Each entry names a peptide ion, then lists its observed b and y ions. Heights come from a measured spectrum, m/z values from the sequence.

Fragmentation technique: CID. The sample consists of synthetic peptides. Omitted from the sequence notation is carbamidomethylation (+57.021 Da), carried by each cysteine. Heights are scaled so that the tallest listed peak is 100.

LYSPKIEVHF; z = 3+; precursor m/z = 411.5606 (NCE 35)
166.086	10	y1
277.155	21	b2
322.674	4	y5++
364.187	2	b3
386.721	4	y6++
402.214	7	y3
435.248	6	y7++
478.764	100	y8++
531.256	3	y4
534.298	4	b9++
560.295	27	y9++

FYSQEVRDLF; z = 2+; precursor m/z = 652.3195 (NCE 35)
279.170	3	y2
311.139	25	b2
398.171	9	b3
455.725	6	b7++
497.254	9	y8++
513.238	47	b8++
526.230	6	b4
550.298	44	y4
569.780	100	b9++
578.785	6	y9++
754.341	12	b6
778.409	22	y6
906.468	12	y7
910.442	19	b7
993.500	75	y8
1025.469	28	b8
1138.553	28	b9

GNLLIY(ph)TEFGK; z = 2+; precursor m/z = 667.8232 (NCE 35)
204.134	2	y2
285.156	26	b3
351.203	6	y3
398.240	28	b4
469.207	1	y7++
480.245	4	y4
511.324	32	b5
525.749	8	y8++
581.293	12	y5
582.291	21	y9++
639.312	6	y10++
754.354	6	b6
824.323	92	y6
855.401	2	b7
937.407	100	y7
984.444	4	b8
1050.491	46	y8
1131.512	7	b9
1163.575	3	y9
1188.534	2	b10

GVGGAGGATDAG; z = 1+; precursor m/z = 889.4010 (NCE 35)
399.199	2	b6
456.220	2	b7
491.210	7	y6
527.257	13	b8
548.231	24	y7
619.268	11	y8
628.305	17	b9
676.290	56	y9
743.332	83	b10
814.369	100	b11

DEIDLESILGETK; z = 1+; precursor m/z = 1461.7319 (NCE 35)
434.225	13	y4
473.188	6	b4
547.309	43	y5
586.272	9	b5
660.393	15	y6
715.314	11	b6
747.425	63	y7
802.346	21	b7
876.467	20	y8
915.431	19	b8
989.551	100	y9
1028.515	15	b9
1085.536	9	b10
1104.578	23	y10
1214.579	8	b11
1217.662	40	y11
1315.626	6	b12
1346.705	71	y12

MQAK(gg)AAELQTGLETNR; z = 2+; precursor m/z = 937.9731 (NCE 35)
289.162	2	y2
331.143	9	b3
390.210	28	y3
459.736	3	y8++
479.245	2	b8++
516.278	3	y9++
519.252	43	y4
543.274	2	b9++
573.281	26	b4
580.799	2	y10++
593.798	1	b10++
616.318	2	y11++
632.336	18	y5
644.318	29	b5
651.836	2	y12++
678.851	1	b12++
689.358	66	y6
715.356	34	b6
743.372	4	b13++
772.905	34	y13++
790.405	100	y7
793.896	4	b14++
808.424	76	y14++
844.398	42	b7
872.453	21	y15++
918.464	83	y8
957.482	31	b8
1031.548	86	y9
1085.541	41	b9
1160.591	67	y10
1186.589	25	b10
1231.628	98	y11
1243.610	8	b11
1302.665	100	y12
1356.694	28	b12
1485.737	21	b13
1544.803	10	y13
1586.784	5	b14
1615.840	15	y14
1700.827	5	b15

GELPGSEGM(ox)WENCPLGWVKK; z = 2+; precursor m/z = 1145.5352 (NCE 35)
374.276	2	y3
560.355	2	y4
617.377	5	y5
670.304	3	b7
810.887	3	y13++
827.514	12	y7
874.361	2	b9
875.408	2	y14++
918.924	3	y15++
947.435	2	y16++
987.544	18	y8
995.961	100	y17++
1052.503	37	y18++
1060.440	3	b10
1101.587	28	y9
1117.024	3	y19++
1189.483	3	b11
1230.630	6	y10
1303.526	2	b12
1416.709	8	y11
1463.557	5	b13
1620.766	11	y13
1673.693	3	b15
1730.715	2	b16
1749.809	2	y14
1916.794	3	b17

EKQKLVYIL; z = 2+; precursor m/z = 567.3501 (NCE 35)
245.186	23	y2
258.145	3	b2
363.729	5	b6++
386.203	8	b3
408.249	24	y3
438.781	2	y7++
445.261	6	b7++
501.803	100	b8++
502.829	18	y8++
507.318	6	y4
514.298	5	b4
620.402	3	y5
627.382	11	b5
726.451	44	b6
748.497	12	y6
876.555	20	y7
889.514	24	b7
1002.598	9	b8

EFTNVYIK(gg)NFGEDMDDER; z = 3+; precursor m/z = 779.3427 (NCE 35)
277.118	2	b2
304.162	12	y2
419.188	4	y3
455.166	2	y7++
483.677	2	y8++
492.209	2	b4
534.215	10	y4
555.285	5	b8++
557.211	11	y9++
591.277	12	b5
614.233	24	y10++
665.256	13	y5
685.841	5	b10++
714.351	8	b11++
735.302	76	y11++
754.341	6	b6
791.844	32	y12++
836.386	1	b13++
867.425	4	b7
873.375	100	y13++
901.906	2	b14++
909.325	12	y7
922.910	22	y14++
959.420	2	b15++
966.347	38	y8
979.931	10	y15++
1016.933	5	b16++
1030.455	27	y16++
1081.455	3	b17++
1103.989	1	y17++
1109.563	3	b8
1113.415	4	y9
1227.458	9	y10

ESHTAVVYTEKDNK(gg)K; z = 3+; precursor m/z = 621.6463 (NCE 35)
354.141	3	b3
373.711	11	y5++
389.251	4	y2
438.233	5	y6++
455.188	3	b4
488.757	14	y7++
503.294	17	y3
526.226	2	b5
570.288	18	y8++
669.357	42	y10++
680.823	3	b12++
704.875	68	y11++
724.362	3	b7
737.844	2	b13++
746.416	18	y5
755.399	100	y12++
823.928	13	y13++
858.913	11	b14++
875.458	7	y6
887.426	1	b8
976.506	8	y7
1117.516	1	b10
1139.569	3	y8